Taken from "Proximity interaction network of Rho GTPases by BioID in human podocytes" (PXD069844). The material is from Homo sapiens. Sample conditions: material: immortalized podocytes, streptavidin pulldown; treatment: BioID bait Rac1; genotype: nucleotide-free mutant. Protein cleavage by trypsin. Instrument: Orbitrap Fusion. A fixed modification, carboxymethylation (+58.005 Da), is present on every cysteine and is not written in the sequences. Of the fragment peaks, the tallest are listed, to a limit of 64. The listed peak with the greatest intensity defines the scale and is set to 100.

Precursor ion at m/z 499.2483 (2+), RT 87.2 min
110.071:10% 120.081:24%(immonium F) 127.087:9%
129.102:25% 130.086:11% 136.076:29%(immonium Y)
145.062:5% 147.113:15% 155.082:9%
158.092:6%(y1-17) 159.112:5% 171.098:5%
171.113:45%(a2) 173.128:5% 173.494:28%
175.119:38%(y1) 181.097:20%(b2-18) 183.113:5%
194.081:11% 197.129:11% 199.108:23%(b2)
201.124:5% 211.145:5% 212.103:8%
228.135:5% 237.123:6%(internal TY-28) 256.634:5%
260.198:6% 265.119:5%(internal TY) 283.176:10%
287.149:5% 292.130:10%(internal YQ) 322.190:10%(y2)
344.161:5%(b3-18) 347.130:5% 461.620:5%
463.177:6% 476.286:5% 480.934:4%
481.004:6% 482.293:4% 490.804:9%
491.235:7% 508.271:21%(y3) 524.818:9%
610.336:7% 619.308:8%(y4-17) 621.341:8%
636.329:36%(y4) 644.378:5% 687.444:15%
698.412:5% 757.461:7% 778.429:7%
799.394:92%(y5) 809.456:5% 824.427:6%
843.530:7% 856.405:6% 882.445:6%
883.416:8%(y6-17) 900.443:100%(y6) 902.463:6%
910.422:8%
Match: PTYQWFR, probability 0.99
Mods: none
Molecular formula: C49H64N12O11
Theoretical neutral mass: 996.4818 Da
Mass error: +0.3 ppm
Cleavages seen: 6 of 6
Protein's organism: Homo sapiens
Precursor neutral mass: 996.482 Da